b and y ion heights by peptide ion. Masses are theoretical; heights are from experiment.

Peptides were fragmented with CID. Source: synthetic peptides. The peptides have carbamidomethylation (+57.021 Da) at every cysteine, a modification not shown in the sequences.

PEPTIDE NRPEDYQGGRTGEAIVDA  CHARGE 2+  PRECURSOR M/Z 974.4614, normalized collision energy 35
(271.151,1%) = b2
(304.150,1%) = y3
(368.204,1%) = b3
(417.234,1%) = y4
(466.246,1%) = y9^2+
(488.271,1%) = y5
(497.247,4%) = b4
(509.223,1%) = b9^2+
(523.267,1%) = y11^2+
(587.273,1%) = b10^2+
(587.297,1%) = y12^2+
(612.274,28%) = b5
(617.314,1%) = y6
(637.797,1%) = b11^2+
(666.308,1%) = b12^2+
(674.336,1%) = y7
(726.342,1%) = y14^2+
(730.829,5%) = b13^2+
(766.348,2%) = b14^2+
(775.337,2%) = b6
(775.383,2%) = y8
(822.890,2%) = b15^2+
(839.389,1%) = y16^2+
(872.424,5%) = b16^2+
(903.396,2%) = b7
(917.440,1%) = y17^2+
(929.938,100%) = b17^2+
(960.417,1%) = b8
(988.506,1%) = y10
(1017.438,1%) = b9
(1045.527,2%) = y11
(1173.540,1%) = b10
(1173.586,1%) = y12
(1274.587,1%) = b11
(1331.609,1%) = b12
(1336.649,27%) = y13
(1451.676,3%) = y14
(1460.651,1%) = b13
(1531.688,1%) = b14
(1580.719,1%) = y15
(1677.771,4%) = y16

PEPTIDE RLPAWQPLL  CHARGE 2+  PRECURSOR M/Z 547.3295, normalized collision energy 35
(245.186,2%) = y2
(270.192,5%) = b2
(312.684,1%) = b5^2+
(342.239,68%) = y3
(367.245,1%) = b3
(376.714,5%) = b6^2+
(425.240,32%) = b7^2+
(438.282,3%) = b4
(470.297,13%) = y4
(481.782,75%) = b8^2+
(624.362,18%) = b5
(656.377,1%) = y5
(727.414,1%) = y6
(752.420,100%) = b6
(824.466,7%) = y7
(849.473,1%) = b7
(937.551,1%) = y8
(962.557,3%) = b8

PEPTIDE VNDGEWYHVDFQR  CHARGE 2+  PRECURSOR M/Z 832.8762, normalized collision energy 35
(303.178,3%) = y2
(329.146,2%) = b3
(386.167,1%) = b4
(401.204,3%) = y6^2+
(450.246,47%) = y3
(482.735,2%) = y7^2+
(501.209,1%) = b8^2+
(515.210,6%) = b5
(565.273,55%) = y4
(575.775,11%) = y8^2+
(608.257,1%) = b10^2+
(640.296,3%) = y9^2+
(664.341,45%) = y5
(668.807,86%) = y10^2+
(681.791,1%) = b11^2+
(701.289,10%) = b6
(726.321,35%) = y11^2+
(745.820,1%) = b12^2+
(783.342,25%) = y12^2+
(801.400,100%) = y6
(864.352,8%) = b7
(964.464,72%) = y7
(1001.411,28%) = b8
(1100.480,37%) = b9
(1150.543,53%) = y8
(1215.506,36%) = b10
(1279.585,4%) = y9
(1336.607,6%) = y10
(1362.575,4%) = b11
(1451.634,6%) = y11
(1490.634,7%) = b12
(1565.677,1%) = y12

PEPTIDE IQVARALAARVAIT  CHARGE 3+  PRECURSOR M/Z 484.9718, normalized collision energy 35
(233.150,5%) = y2
(242.150,12%) = b2
(280.182,1%) = y5^2+
(284.682,1%) = b5^2+
(304.187,1%) = y3
(315.700,1%) = y6^2+
(320.200,2%) = b6^2+
(341.218,2%) = b3
(351.219,1%) = y7^2+
(376.742,4%) = b7^2+
(403.255,1%) = y4
(407.761,12%) = y8^2+
(412.255,3%) = b4
(412.261,3%) = b8^2+
(447.780,1%) = b9^2+
(521.330,1%) = y10^2+
(525.830,3%) = b10^2+
(556.849,10%) = y11^2+
(559.356,1%) = y5
(568.357,1%) = b5
(575.364,7%) = b11^2+
(606.383,65%) = y12^2+
(610.883,35%) = b12^2+
(630.393,4%) = y6
(639.394,3%) = b6
(667.425,100%) = b13^2+
(670.412,18%) = y13^2+
(701.430,9%) = y7
(752.478,1%) = b7
(814.515,1%) = y8
(823.515,1%) = b8
(885.552,1%) = y9
(894.552,1%) = b9

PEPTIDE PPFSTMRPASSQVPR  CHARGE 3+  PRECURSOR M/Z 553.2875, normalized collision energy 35
(175.119,1%) = y1
(186.124,1%) = y3^2+
(195.113,1%) = b2
(250.153,1%) = y4^2+
(272.172,1%) = y2
(293.669,1%) = y5^2+
(337.185,1%) = y6^2+
(342.181,1%) = b3
(371.240,1%) = y3
(372.704,1%) = y7^2+
(409.205,6%) = b7^2+
(421.230,1%) = y8^2+
(429.213,1%) = b4
(493.250,1%) = b9^2+
(499.281,2%) = y9^2+
(499.299,2%) = y4
(530.261,1%) = b5
(536.766,1%) = b10^2+
(564.801,3%) = y10^2+
(580.282,1%) = b11^2+
(586.331,1%) = y5
(615.325,9%) = y11^2+
(644.311,1%) = b12^2+
(658.841,44%) = y12^2+
(661.301,1%) = b6
(673.363,2%) = y6
(693.845,4%) = b13^2+
(732.375,48%) = y13^2+
(742.372,1%) = b14^2+
(744.400,1%) = y7
(780.901,100%) = y14^2+
(817.403,1%) = b7
(841.453,6%) = y8
(914.455,1%) = b8
(985.492,1%) = b9
(1072.524,1%) = b10
(1287.615,1%) = b12
(1386.683,1%) = b13

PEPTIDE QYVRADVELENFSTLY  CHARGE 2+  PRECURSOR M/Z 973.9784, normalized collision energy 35
(292.129,1%) = b2
(295.165,3%) = y2
(391.198,3%) = b3
(396.213,2%) = y3
(481.241,1%) = b8^2+
(483.245,9%) = y4
(537.783,1%) = b9^2+
(547.299,7%) = b4
(602.304,3%) = b10^2+
(618.336,5%) = b5
(630.313,8%) = y5
(659.325,7%) = b11^2+
(733.363,53%) = b6
(744.356,21%) = y6
(776.376,11%) = b13^2+
(826.899,34%) = b14^2+
(828.417,7%) = y14^2+
(832.431,36%) = b7
(873.399,18%) = y7
(883.441,100%) = b15^2+
(961.474,24%) = b8
(986.483,4%) = y8
(1074.558,45%) = b9
(1115.526,17%) = y9
(1203.600,47%) = b10
(1214.594,4%) = y10
(1317.643,22%) = b11
(1329.621,1%) = y11
(1400.658,2%) = y12
(1464.712,39%) = b12
(1551.744,14%) = b13
(1556.759,3%) = y13
(1652.792,6%) = b14
(1655.828,2%) = y14
(1818.891,1%) = y15

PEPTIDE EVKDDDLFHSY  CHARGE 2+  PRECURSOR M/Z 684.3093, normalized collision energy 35
(229.118,1%) = b2
(269.113,7%) = y2
(294.137,1%) = b5^2+
(357.213,1%) = b3
(391.179,1%) = y6^2+
(406.172,13%) = y3
(408.193,1%) = b7^2+
(472.240,3%) = b4
(506.206,1%) = y8^2+
(550.256,14%) = b9^2+
(553.241,9%) = y4
(570.254,29%) = y9^2+
(587.267,5%) = b5
(593.772,25%) = b10^2+
(619.788,31%) = y10^2+
(666.325,100%) = y5
(702.294,6%) = b6
(781.352,6%) = y6
(815.378,1%) = b7
(896.378,5%) = y7
(962.447,5%) = b8
(1011.405,14%) = y8
(1099.505,2%) = b9
(1139.500,4%) = y9
(1186.537,1%) = b10
(1238.569,1%) = y10

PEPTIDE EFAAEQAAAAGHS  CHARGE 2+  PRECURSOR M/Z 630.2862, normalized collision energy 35
(243.109,11%) = y2
(257.124,1%) = y6^2+
(277.118,10%) = b2
(300.130,48%) = y3
(348.155,13%) = b3
(356.672,3%) = y8^2+
(371.167,90%) = y4
(419.193,10%) = b4
(421.194,4%) = y9^2+
(442.204,100%) = y5
(456.712,7%) = y10^2+
(492.231,22%) = y11^2+
(513.242,89%) = y6
(548.235,15%) = b5
(565.765,3%) = y12^2+
(577.765,24%) = b12^2+
(584.279,91%) = y7
(676.294,14%) = b6
(712.337,92%) = y8
(747.331,25%) = b7
(818.368,29%) = b8
(841.380,97%) = y9
(889.405,39%) = b9
(912.417,52%) = y10
(960.442,31%) = b10
(983.454,54%) = y11
(1017.464,6%) = b11

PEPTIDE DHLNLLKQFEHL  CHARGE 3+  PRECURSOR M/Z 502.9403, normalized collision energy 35
(253.093,54%) = b2
(269.161,27%) = y2
(273.140,1%) = y4^2+
(297.156,1%) = b5^2+
(337.169,8%) = y5^2+
(366.177,17%) = b3
(398.203,10%) = y3
(401.216,31%) = y6^2+
(417.745,5%) = b7^2+
(457.758,16%) = y7^2+
(480.220,30%) = b4
(481.775,18%) = b8^2+
(514.300,8%) = y8^2+
(545.272,35%) = y4
(555.309,6%) = b9^2+
(571.322,51%) = y9^2+
(593.304,55%) = b5
(619.830,34%) = b10^2+
(627.864,100%) = y10^2+
(673.330,48%) = y5
(688.359,92%) = b11^2+
(696.393,2%) = y11^2+
(706.388,66%) = b6
(801.425,41%) = y6
(834.483,13%) = b7
(914.509,5%) = y7
(962.542,1%) = b8
(1027.594,1%) = y8
(1109.610,1%) = b9
(1141.636,1%) = y9
(1238.653,1%) = b10

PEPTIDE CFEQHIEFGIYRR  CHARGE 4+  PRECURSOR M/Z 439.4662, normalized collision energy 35
(165.433,1%) = y3^3+
(166.114,2%) = y2^2+
(175.119,5%) = y1
(203.127,1%) = y4^3+
(222.134,1%) = y5^3+
(247.645,2%) = y3^2+
(271.157,1%) = y6^3+
(304.187,1%) = y4^2+
(308.106,11%) = b2
(314.171,1%) = y7^3+
(331.220,2%) = y2
(332.698,5%) = y5^2+
(351.637,21%) = b5^2+
(351.866,21%) = y8^3+
(397.552,24%) = y9^3+
(406.232,56%) = y6^2+
(408.179,13%) = b6^2+
(437.149,1%) = b3
(440.239,1%) = y10^3+
(470.754,100%) = y7^2+
(494.283,5%) = y3
(527.296,53%) = y8^2+
(527.582,53%) = b12^3+
(546.234,3%) = b8^2+
(565.208,4%) = b4
(574.745,6%) = b9^2+
(595.825,24%) = y9^2+
(607.367,2%) = y4
(631.287,1%) = b10^2+
(659.854,5%) = y10^2+
(664.389,1%) = y5
(702.266,6%) = b5
(724.376,2%) = y11^2+
(811.457,1%) = y6
(815.350,1%) = b6
(944.393,1%) = b7
(1148.483,1%) = b9